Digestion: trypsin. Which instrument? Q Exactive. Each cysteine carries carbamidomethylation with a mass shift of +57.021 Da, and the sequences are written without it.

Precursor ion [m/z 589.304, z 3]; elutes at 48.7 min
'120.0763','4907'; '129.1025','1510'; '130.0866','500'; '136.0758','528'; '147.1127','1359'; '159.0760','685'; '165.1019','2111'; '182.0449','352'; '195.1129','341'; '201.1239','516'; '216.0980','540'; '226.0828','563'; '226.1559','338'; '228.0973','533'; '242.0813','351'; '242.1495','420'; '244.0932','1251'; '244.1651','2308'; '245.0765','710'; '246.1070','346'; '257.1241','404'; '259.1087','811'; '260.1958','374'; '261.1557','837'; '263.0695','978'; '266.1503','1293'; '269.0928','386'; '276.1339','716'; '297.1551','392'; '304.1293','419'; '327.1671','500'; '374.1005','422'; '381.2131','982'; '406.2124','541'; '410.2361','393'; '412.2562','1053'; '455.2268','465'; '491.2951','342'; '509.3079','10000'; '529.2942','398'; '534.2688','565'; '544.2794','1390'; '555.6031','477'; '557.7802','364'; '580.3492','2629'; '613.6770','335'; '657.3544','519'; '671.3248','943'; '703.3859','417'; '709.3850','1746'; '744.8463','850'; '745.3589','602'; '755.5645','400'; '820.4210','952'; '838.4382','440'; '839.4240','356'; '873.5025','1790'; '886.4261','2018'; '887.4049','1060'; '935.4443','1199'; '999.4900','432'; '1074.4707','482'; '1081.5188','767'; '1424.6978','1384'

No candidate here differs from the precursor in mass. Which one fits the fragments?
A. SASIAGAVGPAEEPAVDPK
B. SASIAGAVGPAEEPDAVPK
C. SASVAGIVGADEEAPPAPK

C (SASVAGIVGADEEAPPAPK).

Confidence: 99%
Annotated peaks:
129.1025: y1-H2O
130.0866: y1-NH3
147.1127: y1
159.0760: b2
226.1559: y2-H2O
228.0973: b3-H2O
242.1495: int AGI
244.0932: int GAD
244.1651: y2
246.1070: b3
266.1503: int APP
327.1671: b4-H2O
412.2562: y4
455.2268: b6-H2O
509.3079: y5
580.3492: y6
709.3850: y7
820.4210: y8-H2O
838.4382: y8
935.4443: y9-H2O
1081.5188: y11